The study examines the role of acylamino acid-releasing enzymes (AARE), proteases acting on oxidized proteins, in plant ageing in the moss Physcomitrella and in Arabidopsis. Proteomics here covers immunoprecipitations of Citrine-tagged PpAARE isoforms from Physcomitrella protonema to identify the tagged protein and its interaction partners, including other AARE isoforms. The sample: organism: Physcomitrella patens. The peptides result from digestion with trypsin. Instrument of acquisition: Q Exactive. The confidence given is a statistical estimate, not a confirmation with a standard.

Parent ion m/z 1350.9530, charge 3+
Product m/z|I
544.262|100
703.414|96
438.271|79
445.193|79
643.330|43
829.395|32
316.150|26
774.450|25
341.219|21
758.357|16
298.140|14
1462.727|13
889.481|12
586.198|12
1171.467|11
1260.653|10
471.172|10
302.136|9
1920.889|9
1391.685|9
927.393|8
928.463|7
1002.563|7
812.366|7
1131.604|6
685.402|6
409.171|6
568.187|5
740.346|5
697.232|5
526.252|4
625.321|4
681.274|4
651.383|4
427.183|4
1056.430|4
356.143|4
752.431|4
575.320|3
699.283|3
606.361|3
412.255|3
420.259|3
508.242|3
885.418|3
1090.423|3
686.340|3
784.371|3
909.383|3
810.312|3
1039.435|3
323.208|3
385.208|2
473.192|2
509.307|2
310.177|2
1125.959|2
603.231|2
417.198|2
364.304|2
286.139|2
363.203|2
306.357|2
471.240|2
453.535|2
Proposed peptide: (ac)-TTAEVVDAVDFEPEEDDLLDEDVAMEELDAPPAPPPK 0.99
Calculated mass: 4049.8351 Da
Precursor error: +0.5 ppm
Bonds covered: 20 of 36
Protein: RNA-binding protein 8A (LOC112284639, A0A2K1KA33)
Observed mass: 4049.837 Da
Peak assignments: internal VDA (286.139) | b3-H2O (298.140) | internal TAE (302.136) | b3 (316.150) | y3-H2O (323.208) | y3 (341.219) | internal EPE (356.143) | internal PPAP (363.203) | internal VVDA (385.208) | a4 (417.198) | y4-H2O (420.259) | b4-H2O (427.183) | y4 (438.271) | b4 (445.193) | internal PEED (471.172) | internal EDDL (473.192) | y5 (509.307) | b5-H2O (526.252) | b5 (544.262) | internal PEEDD (586.198) | y6 (606.361) | b6-H2O (625.321) | b6 (643.330) | internal PEEDDL (699.283) | y7 (703.414) | b7-H2O (740.346) | b7 (758.357) | y8 (774.450) | b8 (829.395) | y9 (889.481) | b9 (928.463) | y10 (1002.563) | y11 (1131.604) | y12 (1260.653) | y13 (1391.685) | y14 (1462.727) | y18 (1920.889)